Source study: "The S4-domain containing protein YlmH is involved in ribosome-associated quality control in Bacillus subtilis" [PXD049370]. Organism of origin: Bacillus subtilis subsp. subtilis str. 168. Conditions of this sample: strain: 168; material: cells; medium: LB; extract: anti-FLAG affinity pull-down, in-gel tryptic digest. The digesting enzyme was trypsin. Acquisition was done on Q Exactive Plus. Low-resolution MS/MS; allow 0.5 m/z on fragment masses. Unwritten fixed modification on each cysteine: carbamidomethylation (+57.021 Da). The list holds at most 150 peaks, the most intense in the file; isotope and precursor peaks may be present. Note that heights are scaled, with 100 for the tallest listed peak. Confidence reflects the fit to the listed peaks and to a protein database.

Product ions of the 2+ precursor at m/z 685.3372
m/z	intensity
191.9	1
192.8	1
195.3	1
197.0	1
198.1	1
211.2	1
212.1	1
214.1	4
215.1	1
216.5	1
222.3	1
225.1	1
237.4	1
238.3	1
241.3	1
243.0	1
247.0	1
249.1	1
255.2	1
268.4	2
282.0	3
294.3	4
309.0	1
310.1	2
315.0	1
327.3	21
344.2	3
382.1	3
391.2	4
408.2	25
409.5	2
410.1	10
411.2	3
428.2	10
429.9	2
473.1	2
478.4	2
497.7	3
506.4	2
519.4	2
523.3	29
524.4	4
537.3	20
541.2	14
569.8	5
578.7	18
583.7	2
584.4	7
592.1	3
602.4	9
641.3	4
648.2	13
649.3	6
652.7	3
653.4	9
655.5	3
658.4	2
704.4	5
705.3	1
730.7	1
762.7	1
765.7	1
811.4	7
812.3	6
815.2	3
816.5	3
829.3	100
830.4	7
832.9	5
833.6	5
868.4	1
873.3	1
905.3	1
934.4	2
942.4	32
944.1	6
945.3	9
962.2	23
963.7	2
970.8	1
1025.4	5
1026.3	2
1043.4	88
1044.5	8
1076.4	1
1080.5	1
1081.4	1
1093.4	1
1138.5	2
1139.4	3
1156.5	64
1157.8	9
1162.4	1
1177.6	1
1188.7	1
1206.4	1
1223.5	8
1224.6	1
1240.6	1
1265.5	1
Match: NVITLYQ[+0.9840]ENM[+15.9949]K
Est. probability: 99%
Modifications: deamidation on Q7 and oxidation on M10
Molecular formula: C59H96N14O21S
Calculated monoisotopic mass: 1368.6595 Da
Error: +0.2 ppm
Cleavages seen: 8 of 10
Protein: DNA integrity scanning protein DisA (disA, P37573)
Order taken from the database: N1-V2, N9-M10
Fragment matches: 214.1 (b2) | 310.1 (b3-NH3) | 327.3 (b3) | 408.2 (y3) | 410.1 (b4-H2O) | 428.2 (b4) | 523.3 (b5-H2O) | 537.3 (y4) | 541.2 (b5) | 578.7 (y9^2) | 648.2 (y5-H2O) | 704.4 (b6) | 705.3 (b6 M+1) | 811.4 (y6-H2O) | 816.5 (b7-NH3) | 829.3 (y6) | 830.4 (y6 M+1) | 942.4 (y7) | 1025.4 (y8-H2O) | 1026.3 (y8-H2O M+1) | 1043.4 (y8) | 1044.5 (y8 M+1) | 1138.5 (y9-H2O) | 1139.4 (y9-NH3) | 1156.5 (y9) | 1223.5 (b10) | 1224.6 (b10 M+1)